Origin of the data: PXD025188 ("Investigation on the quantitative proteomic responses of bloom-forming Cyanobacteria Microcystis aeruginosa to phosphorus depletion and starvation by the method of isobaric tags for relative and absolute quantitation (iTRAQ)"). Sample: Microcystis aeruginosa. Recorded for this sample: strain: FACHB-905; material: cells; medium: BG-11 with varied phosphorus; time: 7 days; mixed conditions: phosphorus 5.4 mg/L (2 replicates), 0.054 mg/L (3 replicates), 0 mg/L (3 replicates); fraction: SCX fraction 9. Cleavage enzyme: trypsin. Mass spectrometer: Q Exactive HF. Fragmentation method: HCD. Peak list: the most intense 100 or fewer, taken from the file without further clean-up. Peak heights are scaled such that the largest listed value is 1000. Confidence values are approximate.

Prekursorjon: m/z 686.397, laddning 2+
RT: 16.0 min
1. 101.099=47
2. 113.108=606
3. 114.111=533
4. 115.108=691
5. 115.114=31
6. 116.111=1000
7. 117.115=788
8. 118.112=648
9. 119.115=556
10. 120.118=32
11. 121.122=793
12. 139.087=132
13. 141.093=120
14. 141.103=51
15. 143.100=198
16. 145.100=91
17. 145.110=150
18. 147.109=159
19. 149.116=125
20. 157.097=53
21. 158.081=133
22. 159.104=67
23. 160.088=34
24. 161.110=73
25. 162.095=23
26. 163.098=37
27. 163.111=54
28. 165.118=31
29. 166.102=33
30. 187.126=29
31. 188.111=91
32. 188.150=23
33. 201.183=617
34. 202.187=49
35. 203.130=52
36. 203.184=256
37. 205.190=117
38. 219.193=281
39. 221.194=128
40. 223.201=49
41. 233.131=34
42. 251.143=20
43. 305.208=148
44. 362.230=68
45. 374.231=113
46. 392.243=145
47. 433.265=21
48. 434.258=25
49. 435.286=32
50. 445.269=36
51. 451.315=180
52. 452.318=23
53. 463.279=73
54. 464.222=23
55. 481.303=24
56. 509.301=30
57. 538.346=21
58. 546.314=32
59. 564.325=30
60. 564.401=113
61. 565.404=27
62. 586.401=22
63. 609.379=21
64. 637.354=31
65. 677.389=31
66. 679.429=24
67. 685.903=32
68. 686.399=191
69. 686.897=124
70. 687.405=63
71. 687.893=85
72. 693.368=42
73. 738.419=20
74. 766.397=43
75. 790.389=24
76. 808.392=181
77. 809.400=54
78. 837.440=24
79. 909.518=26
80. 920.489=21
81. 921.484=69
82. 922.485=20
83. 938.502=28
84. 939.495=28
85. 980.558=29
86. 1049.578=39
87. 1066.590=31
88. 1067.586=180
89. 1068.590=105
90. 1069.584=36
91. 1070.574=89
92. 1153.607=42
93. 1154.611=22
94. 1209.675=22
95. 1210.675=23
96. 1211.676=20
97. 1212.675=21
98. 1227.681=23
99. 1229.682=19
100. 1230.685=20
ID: (itraq8)-SATEN(deam)LK(itraq8) 99%
Mods: an iTRAQ 8-plex tag on the N-terminus, deamidation on N5 and an iTRAQ 8-plex tag on K7 | Bond coverage: 6 of 6 | From protein: D-fructose 1,6-bisphosphatase class 2/sedoheptulose 1,7-bisphosphatase (MAE_30020, B0JKN5) | Position in protein: 150-156
Peak identities:
113.108  tag reporter
114.111  tag reporter
115.108  tag reporter
115.114  tag reporter
116.111  tag reporter
117.115  tag reporter
118.112  tag reporter
119.115  tag reporter
120.118  tag reporter
121.122  tag reporter
392.243  b1
435.286  a2
445.269  b2-H2O
451.315  y1
452.318  y1 13C
463.279  b2
546.314  b3-H2O
564.325  b3
564.401  y2
565.404  y2 13C
677.389  prec-H2O^2
679.429  y3
686.399  prec^2
686.897  prec^2 13C
687.405  prec^2 13C2
693.368  b4
790.389  b5-H2O
808.392  b5
809.400  b5 13C
909.518  y5
921.484  b6
922.485  b6 13C
980.558  y6